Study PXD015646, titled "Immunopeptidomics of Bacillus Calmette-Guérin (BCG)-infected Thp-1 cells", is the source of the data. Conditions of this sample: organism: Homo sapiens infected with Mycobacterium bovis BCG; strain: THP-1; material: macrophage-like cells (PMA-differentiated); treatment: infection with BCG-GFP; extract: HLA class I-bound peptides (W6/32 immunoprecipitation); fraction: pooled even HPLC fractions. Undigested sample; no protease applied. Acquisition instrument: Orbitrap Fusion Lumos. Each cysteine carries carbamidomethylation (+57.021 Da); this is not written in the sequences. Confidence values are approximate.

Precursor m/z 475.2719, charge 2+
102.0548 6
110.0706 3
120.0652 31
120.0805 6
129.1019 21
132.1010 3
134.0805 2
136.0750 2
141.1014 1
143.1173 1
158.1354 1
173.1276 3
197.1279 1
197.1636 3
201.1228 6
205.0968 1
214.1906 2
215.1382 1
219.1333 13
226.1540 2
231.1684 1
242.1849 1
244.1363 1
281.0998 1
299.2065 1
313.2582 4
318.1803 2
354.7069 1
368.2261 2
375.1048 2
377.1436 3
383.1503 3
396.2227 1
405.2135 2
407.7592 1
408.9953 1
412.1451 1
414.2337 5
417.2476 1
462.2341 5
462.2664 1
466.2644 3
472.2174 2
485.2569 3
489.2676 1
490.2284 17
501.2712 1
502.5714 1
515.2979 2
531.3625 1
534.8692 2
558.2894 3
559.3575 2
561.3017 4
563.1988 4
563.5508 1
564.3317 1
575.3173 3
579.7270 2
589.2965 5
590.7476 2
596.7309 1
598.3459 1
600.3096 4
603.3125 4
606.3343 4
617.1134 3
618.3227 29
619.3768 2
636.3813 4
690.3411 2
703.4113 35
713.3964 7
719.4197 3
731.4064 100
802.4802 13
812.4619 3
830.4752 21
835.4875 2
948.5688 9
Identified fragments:
120.0652 → y1
219.1333 → y2
242.1849 → b2
299.2065 → b3
414.2337 → b4
561.3017 → b5
618.3227 → b6
731.4064 → b7
830.4752 → b8
102.0548 → y1-H2O
201.1228 → y2-H2O
690.3411 → y7-H2O
396.2227 → b4-H2O
600.3096 → b6-H2O
713.3964 → b7-H2O
812.4619 → b8-H2O
214.1906 → a2
703.4113 → a7
802.4802 → a8
466.2644 → prec-H2O 2+
205.0968 → internal FG
318.1803 → internal FGL
377.1436 → internal GDFG
417.2476 → internal FGLV
120.0805 → imm. F
Possible peptides: {"KIGDFGLVT": "99%"}
Mods: none | Calculated monoisotopic mass: 948.5280 Da | Intensity explained: 66% | Cleavages seen: 7 of 8